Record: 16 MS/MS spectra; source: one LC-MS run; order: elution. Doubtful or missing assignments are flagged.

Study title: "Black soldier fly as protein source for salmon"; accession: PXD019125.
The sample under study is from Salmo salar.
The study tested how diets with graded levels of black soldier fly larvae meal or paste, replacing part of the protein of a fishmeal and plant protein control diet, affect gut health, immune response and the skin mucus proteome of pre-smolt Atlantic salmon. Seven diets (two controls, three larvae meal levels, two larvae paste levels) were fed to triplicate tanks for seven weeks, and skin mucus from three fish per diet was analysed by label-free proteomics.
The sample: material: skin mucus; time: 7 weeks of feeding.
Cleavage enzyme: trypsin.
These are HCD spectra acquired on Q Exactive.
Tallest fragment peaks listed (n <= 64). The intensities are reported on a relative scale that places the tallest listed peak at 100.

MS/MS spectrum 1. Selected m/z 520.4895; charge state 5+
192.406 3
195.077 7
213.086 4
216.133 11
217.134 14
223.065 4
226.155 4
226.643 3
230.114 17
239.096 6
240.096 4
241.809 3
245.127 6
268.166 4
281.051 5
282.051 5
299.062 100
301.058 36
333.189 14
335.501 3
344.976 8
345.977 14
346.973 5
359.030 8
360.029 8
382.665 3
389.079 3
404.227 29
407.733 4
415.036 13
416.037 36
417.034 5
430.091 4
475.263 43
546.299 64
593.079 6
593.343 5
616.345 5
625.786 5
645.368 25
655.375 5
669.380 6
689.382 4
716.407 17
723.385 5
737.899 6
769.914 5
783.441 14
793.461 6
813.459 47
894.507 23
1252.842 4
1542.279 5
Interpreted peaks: {"333.189": "y3", "404.227": "y4", "475.263": "y5", "546.299": "y6", "645.368": "y7", "716.407": "y8", "813.459": "y9", "689.382": "y14++", "737.899": "y15++", "230.114": "b2", "245.127": "y2-NH3", "213.086": "b2-NH3", "723.385": "b7-NH3", "216.133": "SK internal", "226.155": "PK internal", "268.166": "PAV internal"}
Peptide matches: {"TQTGPVRTGPKPFTTSKPAVAAAASR with an M+1 precursor": "90%"}
Modifications: none
Source protein: Adenylyl cyclase-associated protein (CAP1, B5X2E1)
Location: 283-308
Neutral mass: 2597.411 Da (M+1 peak)

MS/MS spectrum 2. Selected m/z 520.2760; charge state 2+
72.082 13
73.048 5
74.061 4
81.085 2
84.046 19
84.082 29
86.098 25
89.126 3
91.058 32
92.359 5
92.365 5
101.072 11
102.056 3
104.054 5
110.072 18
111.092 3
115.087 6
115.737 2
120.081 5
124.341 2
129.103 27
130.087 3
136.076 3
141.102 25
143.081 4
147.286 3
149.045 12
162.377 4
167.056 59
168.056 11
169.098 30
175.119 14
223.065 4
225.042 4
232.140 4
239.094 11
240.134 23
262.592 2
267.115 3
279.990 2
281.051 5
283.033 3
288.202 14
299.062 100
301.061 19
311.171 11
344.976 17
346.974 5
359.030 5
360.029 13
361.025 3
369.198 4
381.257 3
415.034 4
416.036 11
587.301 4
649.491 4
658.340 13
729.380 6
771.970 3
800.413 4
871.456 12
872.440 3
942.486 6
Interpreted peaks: {"175.119": "y1", "232.140": "y2", "369.198": "y3", "587.301": "y5", "658.340": "y6", "729.380": "y7", "800.413": "y8", "871.456": "y9", "942.486": "y10", "169.098": "b2", "240.134": "b3", "311.171": "b4", "141.102": "a2", "110.072": "imm H", "120.081": "imm F"}
Peptide matches: {"PAAAAAFAHGR": "99%"}
Modifications: none
Neutral mass: 1038.537 Da
Peptide ends: one end was not made by the enzyme

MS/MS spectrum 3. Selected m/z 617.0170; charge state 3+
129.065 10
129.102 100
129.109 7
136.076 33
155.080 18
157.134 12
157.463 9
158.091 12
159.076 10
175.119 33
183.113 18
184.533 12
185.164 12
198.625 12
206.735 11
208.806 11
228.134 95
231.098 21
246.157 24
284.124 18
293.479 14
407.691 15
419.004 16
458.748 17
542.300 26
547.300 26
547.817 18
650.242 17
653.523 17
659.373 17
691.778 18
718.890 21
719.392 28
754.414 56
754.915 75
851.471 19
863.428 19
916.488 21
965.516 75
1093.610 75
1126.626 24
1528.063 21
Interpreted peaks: {"175.119": "y1", "246.157": "y2", "851.471": "y7", "965.516": "y8", "1093.610": "y9", "718.890": "y12++", "754.414": "y13++", "129.065": "b2", "228.134": "b3", "158.091": "y1-NH3", "659.373": "y11-H2O++", "231.098": "TE internal", "136.076": "imm Y", "719.392": "y12++ 13C", "754.915": "y13++ 13C"}
Peptide matches: {"GAVLATELKNNSYKLAR with an M+1 precursor": "99%"}
Modifications: none
Neutral mass: 1848.029 Da (M+1 peak)

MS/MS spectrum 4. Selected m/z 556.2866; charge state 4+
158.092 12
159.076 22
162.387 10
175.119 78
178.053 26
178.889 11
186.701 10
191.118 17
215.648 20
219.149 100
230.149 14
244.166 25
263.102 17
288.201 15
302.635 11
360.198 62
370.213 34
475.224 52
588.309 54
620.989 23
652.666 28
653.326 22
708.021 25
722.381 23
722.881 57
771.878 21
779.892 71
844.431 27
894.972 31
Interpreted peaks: {"175.119": "y1", "360.198": "y3", "475.224": "y4", "588.309": "y5", "722.381": "y12++", "779.892": "y13++", "620.989": "b16+++", "158.092": "y1-NH3", "219.149": "a2", "230.149": "TK internal", "263.102": "FD internal", "722.881": "y12++ 13C"}
Peptide matches: {"VFDATKDNARLC[Carbamidomethyl]LQIDNAR with an M+2 precursor": "90%"}
Modifications: carbamidomethylation on C12
Source protein: Keratin, type I cytoskeletal 18 isoform X1 (LOC106566972, A0A1S3LJY3)
Location: 147-165
Neutral mass: 2221.117 Da (M+2 peak)

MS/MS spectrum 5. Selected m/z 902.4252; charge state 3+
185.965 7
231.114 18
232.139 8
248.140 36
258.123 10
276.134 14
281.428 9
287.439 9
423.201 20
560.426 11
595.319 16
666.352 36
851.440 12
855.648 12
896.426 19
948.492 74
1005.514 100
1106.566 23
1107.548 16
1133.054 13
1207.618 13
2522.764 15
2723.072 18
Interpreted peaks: {"232.139": "y2", "595.319": "y5", "666.352": "y6", "851.440": "y8", "948.492": "y9", "1005.514": "y10", "1106.566": "y11", "1207.618": "y12", "276.134": "b2", "423.201": "b3", "258.123": "b2-H2O", "248.140": "a2", "896.426": "p-NH3+++"}
Peptide matches: {"QFFC[Carbamidomethyl]NWKDKDQTTGPGQAYSLGR with an M+1 precursor": "90%"}
Modifications: carbamidomethylation on C4
Source protein: Macrophage-capping protein (LOC106560322, A0A1S3KJ37)
Location: 335-357
Neutral mass: 2704.254 Da (M+1 peak)

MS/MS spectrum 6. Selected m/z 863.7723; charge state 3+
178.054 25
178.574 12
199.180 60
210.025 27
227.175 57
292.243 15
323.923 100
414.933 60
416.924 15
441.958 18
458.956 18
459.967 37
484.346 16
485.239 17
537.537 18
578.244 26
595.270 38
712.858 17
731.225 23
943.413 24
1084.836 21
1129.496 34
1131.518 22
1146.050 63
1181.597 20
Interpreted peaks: {"595.270": "y4", "943.413": "y7", "1129.496": "y8", "1146.050": "y19++", "227.175": "b2", "578.244": "y4-NH3", "199.180": "a2"}
Peptide matches: {"ILAPSTALNIHEKAWNAYPYC[Carbamidomethyl]R with an M+1 precursor": "60%", "anything else": "40%"}
Neutral mass: 2588.295 Da (M+1 peak)

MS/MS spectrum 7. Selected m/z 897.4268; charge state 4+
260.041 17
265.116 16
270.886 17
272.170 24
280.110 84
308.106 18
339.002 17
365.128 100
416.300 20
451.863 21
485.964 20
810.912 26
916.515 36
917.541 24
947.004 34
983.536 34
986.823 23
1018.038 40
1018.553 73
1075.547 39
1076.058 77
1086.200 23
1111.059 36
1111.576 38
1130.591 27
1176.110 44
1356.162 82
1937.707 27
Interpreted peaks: {"416.300": "y3", "916.515": "y8", "1130.591": "y10", "947.004": "y17++", "1018.038": "y19++", "1075.547": "y20++", "1111.059": "y21++", "308.106": "b2", "365.128": "b3", "280.110": "a2", "1076.058": "y20++ 13C"}
Peptide matches: {"C[Carbamidomethyl]FGFVTYSSGEEADAAMAARPHVVDGTNVELKR with an M+2 precursor": "90%"}
Modifications: carbamidomethylation on C1
Source protein: Heterogeneous nuclear ribonucleoprotein A0 (LOC106611976, A0ABM3F9M0)
Location: 50-82
Neutral mass: 3585.678 Da (M+2 peak)

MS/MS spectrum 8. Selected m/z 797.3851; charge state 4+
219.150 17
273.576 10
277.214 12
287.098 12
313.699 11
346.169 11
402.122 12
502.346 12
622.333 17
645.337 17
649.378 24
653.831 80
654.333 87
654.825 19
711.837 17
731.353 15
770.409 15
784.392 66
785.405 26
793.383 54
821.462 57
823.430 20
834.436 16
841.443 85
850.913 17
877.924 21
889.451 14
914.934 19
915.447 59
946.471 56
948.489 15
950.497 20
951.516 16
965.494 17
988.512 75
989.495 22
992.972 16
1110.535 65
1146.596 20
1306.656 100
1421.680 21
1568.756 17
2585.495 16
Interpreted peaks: {"649.378": "y6", "821.462": "y8", "950.497": "y9", "1110.535": "y10", "1306.656": "y12", "653.831": "y12++", "1421.680": "y13", "877.924": "y16++", "770.409": "b8", "841.443": "b9", "988.512": "b10", "823.430": "b9-H2O", "287.098": "NDG internal", "654.333": "y12++ 13C"}
Peptide matches: {"TGGKPVETAFVDNDGIYDPVC[Carbamidomethyl]EATGAFRAK with an M+1 precursor": "80%", "TGGKPVETAFVDN[Deamidated]DGIYDPVC[Carbamidomethyl]EATGAFRAK": "5%"}
Source protein: Tumor-associated calcium signal transducer 2 (TACD2, B5XFC3)
Location: 76-105
Neutral mass: 3185.511 Da (M+1 peak)

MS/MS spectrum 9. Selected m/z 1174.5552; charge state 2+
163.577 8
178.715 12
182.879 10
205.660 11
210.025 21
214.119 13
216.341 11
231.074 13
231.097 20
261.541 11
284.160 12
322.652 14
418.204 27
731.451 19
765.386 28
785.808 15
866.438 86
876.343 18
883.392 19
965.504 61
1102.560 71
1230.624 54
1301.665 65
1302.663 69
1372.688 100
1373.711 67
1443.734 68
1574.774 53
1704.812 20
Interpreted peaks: {"418.204": "y4", "765.386": "y7", "866.438": "y8", "965.504": "y9", "1102.560": "y10", "1230.624": "y11", "1301.665": "y12", "1372.688": "y13", "1443.734": "y14", "1574.774": "y15", "214.119": "b3", "231.097": "TE internal", "1302.663": "y12 13C"}
Peptide matches: {"GVGATEEEMAAAQHVTSFLGGER with an M+1 precursor": "99%"}
Modifications: none
Source protein: Gelsolin (LOC106584171, A0A1S3PAL0)
Location: 550-572
Neutral mass: 2347.096 Da (M+1 peak)

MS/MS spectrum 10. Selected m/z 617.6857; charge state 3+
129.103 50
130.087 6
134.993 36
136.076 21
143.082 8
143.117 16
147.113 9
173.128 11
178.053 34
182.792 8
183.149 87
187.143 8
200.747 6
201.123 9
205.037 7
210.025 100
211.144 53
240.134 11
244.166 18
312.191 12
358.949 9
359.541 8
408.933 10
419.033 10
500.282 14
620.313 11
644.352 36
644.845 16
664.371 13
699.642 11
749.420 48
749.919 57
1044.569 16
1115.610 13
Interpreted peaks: {"147.113": "y1", "1044.569": "y8", "1115.610": "y9", "644.352": "y11++", "749.420": "y13++", "143.082": "b2", "240.134": "b3", "129.103": "y1-H2O", "130.087": "y1-NH3", "749.919": "y13++ 13C"}
Peptide matches: {"AAPLPLTAAEEELRQIK with an M+1 precursor": "90%"}
Modifications: none
Source protein: Twinfilin-1 (TWF1, B5X2M7)
Location: 143-159
Neutral mass: 1850.035 Da (M+1 peak)

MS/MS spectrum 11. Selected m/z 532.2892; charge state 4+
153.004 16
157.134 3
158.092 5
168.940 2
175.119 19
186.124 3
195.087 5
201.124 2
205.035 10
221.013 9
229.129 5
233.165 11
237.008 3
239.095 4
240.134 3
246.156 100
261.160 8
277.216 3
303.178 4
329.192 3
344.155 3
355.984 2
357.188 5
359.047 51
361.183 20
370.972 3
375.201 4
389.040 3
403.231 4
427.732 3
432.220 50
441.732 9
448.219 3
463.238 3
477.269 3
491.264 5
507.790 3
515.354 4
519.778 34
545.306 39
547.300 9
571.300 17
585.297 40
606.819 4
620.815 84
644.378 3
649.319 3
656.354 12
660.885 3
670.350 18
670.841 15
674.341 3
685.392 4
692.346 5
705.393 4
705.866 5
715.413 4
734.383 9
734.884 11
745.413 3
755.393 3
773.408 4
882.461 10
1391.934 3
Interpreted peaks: {"175.119": "y1", "246.156": "y2", "361.183": "y3", "432.220": "y4", "545.306": "y5", "715.413": "y7", "261.160": "b2", "375.201": "b3", "882.461": "b7", "441.732": "b7++", "491.264": "b8++", "519.778": "b9++", "585.297": "b10++", "620.815": "b11++", "670.350": "b12++", "705.866": "b13++", "734.383": "b14++", "158.092": "y1-NH3", "229.129": "y2-NH3", "344.155": "y3-NH3", "357.188": "b3-H2O", "233.165": "a2", "734.884": "b14++ 13C"}
Peptide matches: {"IFNVDRHVGMAVAGLLADAR with an M+1 precursor": "99%"}
Modifications: none
Source protein: Proteasome subunit alpha type (PSA3, B5XGI9)
Location: 67-86
Neutral mass: 2125.128 Da (M+1 peak)

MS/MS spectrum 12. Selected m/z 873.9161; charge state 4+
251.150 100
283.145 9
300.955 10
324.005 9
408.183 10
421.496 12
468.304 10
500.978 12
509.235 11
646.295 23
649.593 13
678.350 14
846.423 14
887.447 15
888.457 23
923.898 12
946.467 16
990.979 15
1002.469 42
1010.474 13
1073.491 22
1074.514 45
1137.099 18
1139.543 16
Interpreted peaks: {"509.235": "y4", "646.295": "y5", "887.447": "y8", "1002.469": "y9", "1073.491": "y10", "1010.474": "y26+++", "251.150": "b2", "1139.543": "b10", "990.979": "b17++", "888.457": "y8 13C"}
Peptide matches: {"HLPDFTVEAEKEVDLEQYFQAN[Deamidated]GALHC[Carbamidomethyl]TTK with an M+1 precursor": "90%"}
Modifications: deamidation on N22 and carbamidomethylation on C27
Neutral mass: 3491.635 Da (M+1 peak)

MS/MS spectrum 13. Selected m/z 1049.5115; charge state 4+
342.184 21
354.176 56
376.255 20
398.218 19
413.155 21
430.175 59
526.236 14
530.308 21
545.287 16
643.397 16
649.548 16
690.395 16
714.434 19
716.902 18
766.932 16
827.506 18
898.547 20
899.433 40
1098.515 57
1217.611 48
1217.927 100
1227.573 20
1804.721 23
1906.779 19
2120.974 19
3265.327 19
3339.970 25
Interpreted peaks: {"376.255": "y3", "899.433": "y7", "1098.515": "y9", "1227.573": "y10", "1804.721": "y15", "1217.611": "y33+++", "430.175": "b4", "413.155": "b4-NH3", "526.236": "b5-NH3", "342.184": "PML internal", "530.308": "PPHVV internal", "643.397": "PPHVVL internal"}
Peptide matches: {"SNPMLPPHVVLAIAKGYGEVLTTC[Carbamidomethyl]C[Carbamidomethyl]GEAEAQTC[Carbamidomethyl]FDTKK with an M+2 precursor": "60%", "anything else": "40%"}
Neutral mass: 4194.017 Da (M+2 peak)

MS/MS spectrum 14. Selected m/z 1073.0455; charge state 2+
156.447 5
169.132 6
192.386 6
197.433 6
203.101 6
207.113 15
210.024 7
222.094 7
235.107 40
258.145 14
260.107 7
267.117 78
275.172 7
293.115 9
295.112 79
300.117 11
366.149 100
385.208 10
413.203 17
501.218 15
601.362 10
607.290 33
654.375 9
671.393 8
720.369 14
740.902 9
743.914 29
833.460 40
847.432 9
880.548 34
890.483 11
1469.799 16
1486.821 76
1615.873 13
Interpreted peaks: {"275.172": "y2", "607.290": "y5", "720.369": "y6", "833.460": "y7", "1486.821": "y13", "743.914": "y13++", "1615.873": "y14", "295.112": "b2", "366.149": "b3", "258.145": "y2-NH3", "1469.799": "y13-NH3", "267.117": "a2", "207.113": "YA-CO internal", "235.107": "YA internal", "260.107": "MQ internal", "293.115": "YE internal", "300.117": "PSD internal", "413.203": "PSDI internal"}
Peptide matches: {"MYAYEPSDIKLLLSNMQK with an M+1 precursor": "90%"}
Modifications: none
Source protein: Anterior gradient protein 2 homolog (AGR2, B5X5B5)
Location: 145-162
Neutral mass: 2144.076 Da (M+1 peak)

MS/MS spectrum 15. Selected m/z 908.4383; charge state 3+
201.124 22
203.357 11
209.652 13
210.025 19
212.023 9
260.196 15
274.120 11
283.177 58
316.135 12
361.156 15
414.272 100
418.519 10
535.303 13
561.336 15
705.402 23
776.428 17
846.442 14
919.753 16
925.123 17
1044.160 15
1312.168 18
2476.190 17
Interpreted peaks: {"260.196": "y2", "414.272": "y4", "561.336": "y5", "705.402": "y7", "776.428": "y8", "201.124": "b2", "361.156": "b3", "274.120": "SW internal", "283.177": "PGK internal", "316.135": "PMS internal"}
Peptide matches: {"SLC[Carbamidomethyl]PMSWVAKWDDQIEAGSFPGKI with an M+1 precursor": "45%", "SIC[Carbamidomethyl]PMSWVAKWDDQIEAGSFPGKI with an M+1 precursor": "45%"}
Neutral mass: 2722.293 Da (M+1 peak)

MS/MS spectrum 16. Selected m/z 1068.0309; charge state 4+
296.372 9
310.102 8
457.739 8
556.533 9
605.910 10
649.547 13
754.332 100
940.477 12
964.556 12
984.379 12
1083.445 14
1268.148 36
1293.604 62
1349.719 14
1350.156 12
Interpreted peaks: {"754.332": "y6", "984.379": "y8", "1083.445": "y9", "1293.604": "y11", "1268.148": "b24++"}
Peptide matches: {"LGIGMDTC[Carbamidomethyl]VIPLRHGGLSLVQTTDYIYPIVDDPYMMGR with an M+2 precursor": "60%", "anything else": "40%"}
Neutral mass: 4268.094 Da (M+2 peak)